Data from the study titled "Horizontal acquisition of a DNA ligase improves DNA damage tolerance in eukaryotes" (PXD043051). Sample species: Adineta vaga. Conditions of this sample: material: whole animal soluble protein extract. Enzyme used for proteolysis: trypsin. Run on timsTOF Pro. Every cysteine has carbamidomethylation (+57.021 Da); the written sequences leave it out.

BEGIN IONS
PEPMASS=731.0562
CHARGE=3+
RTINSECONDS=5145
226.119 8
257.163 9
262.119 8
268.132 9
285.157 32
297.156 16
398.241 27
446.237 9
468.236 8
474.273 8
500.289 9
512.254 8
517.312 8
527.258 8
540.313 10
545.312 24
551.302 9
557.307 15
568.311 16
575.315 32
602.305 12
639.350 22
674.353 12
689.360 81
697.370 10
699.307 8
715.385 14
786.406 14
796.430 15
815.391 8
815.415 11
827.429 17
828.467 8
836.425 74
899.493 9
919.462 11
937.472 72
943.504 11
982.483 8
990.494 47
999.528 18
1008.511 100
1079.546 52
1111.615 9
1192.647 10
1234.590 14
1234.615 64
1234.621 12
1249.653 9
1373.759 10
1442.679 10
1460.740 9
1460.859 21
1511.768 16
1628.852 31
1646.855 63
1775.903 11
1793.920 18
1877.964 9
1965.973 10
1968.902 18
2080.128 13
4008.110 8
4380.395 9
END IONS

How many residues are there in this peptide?
It has 21 residues.

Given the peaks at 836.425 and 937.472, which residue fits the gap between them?
Subtraction gives 101.047, which matches the residue mass of threonine (T) (101.048).

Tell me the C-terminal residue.
Arginine [R].

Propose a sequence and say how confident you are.
NAVLFPQATGLAATFNTDLAR [near certain, 99%]

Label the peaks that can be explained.
474.273 y4; 575.315 y5; 689.360 y6; 836.425 y7; 937.472 y8; 1008.511 y9; 1079.546 y10; 1192.647 y11; 1249.653 y12; 1646.855 y16; 1793.920 y17; 285.157 b3; 398.241 b4; 545.312 b5; 999.528 b10; 557.307 y5-H2O; 919.462 y8-H2O; 990.494 y9-H2O; 1628.852 y16-H2O; 815.415 y16-NH3++; 1775.903 y17-H2O; 268.132 b3-NH3; 257.163 a3; 517.312 a5; 226.119 internal-PQ; 262.119 internal-FN; 297.156 internal-PQA; 568.311 internal-PQATGL